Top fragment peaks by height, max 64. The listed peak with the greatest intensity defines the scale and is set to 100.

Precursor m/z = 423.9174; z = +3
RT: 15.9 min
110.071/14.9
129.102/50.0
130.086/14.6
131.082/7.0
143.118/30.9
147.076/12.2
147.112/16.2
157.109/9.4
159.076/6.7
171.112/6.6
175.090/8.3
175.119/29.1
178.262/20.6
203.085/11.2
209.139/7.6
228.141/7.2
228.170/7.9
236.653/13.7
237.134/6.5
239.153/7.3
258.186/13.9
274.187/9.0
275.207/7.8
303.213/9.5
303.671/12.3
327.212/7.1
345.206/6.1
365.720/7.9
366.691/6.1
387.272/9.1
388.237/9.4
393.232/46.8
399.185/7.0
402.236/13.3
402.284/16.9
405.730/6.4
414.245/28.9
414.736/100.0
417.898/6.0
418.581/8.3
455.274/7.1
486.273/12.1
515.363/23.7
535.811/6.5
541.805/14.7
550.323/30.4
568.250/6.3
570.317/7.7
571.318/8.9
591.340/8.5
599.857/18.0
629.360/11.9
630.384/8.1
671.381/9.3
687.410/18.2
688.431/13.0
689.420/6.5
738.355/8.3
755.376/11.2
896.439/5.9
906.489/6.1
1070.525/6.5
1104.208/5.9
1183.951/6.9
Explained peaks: 147.112 [y1+], 303.213 [y2+], 402.284 [y3+], 515.363 [y4+], 258.186 [y4++], 630.384 [y5+], 687.410 [y6+], 550.323 [y9++], 599.857 [y10++], 171.112 [b2+], 327.212 [b3+], 455.274 [b4+], 228.141 [b4++], 755.376 [b7+], 129.102 [y1-H2O+], 130.086 [y1-NH3+], 541.805 [y9-NH3++], 591.340 [y10-NH3++], 738.355 [b7-NH3+], 143.118 [a2+]
Match: AVRQQGDLVRK, 99%
Elemental formula: C53H96N20O16; Calculated monoisotopic mass: 1268.7313 Da; Precursor error: -0.7 ppm; Share of listed intensity explained: 36%; Source protein: Glycine--tRNA ligase (GARS1, P41250); Species: Homo sapiens; Measured neutral mass: 1268.730 Da

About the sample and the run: Source species: Homo sapiens. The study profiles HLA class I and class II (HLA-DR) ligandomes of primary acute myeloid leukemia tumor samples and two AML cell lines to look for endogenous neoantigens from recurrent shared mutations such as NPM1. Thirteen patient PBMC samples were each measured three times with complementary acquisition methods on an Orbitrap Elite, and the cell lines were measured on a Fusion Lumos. Sample conditions: clinical group: acute myeloid leukemia; extract: HLA-bound peptides (immunoprecipitation). Peptides analyzed as is, no protease digest. These are HCD spectra.